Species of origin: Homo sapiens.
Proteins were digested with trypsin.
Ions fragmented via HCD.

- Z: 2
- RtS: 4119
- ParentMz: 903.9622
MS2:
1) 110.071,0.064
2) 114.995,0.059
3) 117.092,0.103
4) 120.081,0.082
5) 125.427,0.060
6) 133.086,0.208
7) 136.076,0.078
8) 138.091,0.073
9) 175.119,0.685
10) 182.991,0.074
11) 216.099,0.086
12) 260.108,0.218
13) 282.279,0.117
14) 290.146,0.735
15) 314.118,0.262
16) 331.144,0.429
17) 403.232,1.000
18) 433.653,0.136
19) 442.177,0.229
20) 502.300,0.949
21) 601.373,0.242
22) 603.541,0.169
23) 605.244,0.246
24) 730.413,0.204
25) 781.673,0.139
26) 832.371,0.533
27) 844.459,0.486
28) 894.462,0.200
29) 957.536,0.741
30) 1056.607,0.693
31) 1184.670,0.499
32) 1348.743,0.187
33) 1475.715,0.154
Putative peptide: QAMQ[+0.9840]YQVLNEVVIDR (45%) or QAMQYQVLNEVVIDR selected as M+1 (40%) or Q[+0.9840]AMQYQVLNEVVIDR (10%)
Source protein: NAD kinase (NADK, O95544)
Position in protein: 276-290
Observed mass: 1805.910 Da
Peak identities for the leading candidate:
175.119,y1 +R
290.146,y2 +D
403.232,y3 +I
502.300,y4 +V
601.373,y5 +V
730.413,y6 +E
844.459,y7 +N
957.536,y8 +L
1056.607,y9 +V
1184.670,y10 +Q
331.144,b3 +QAM
314.118,b3-NH3
442.177,b4-H2O
605.244,b5-H2O
832.371,b7-H2O
136.076,Imm-Y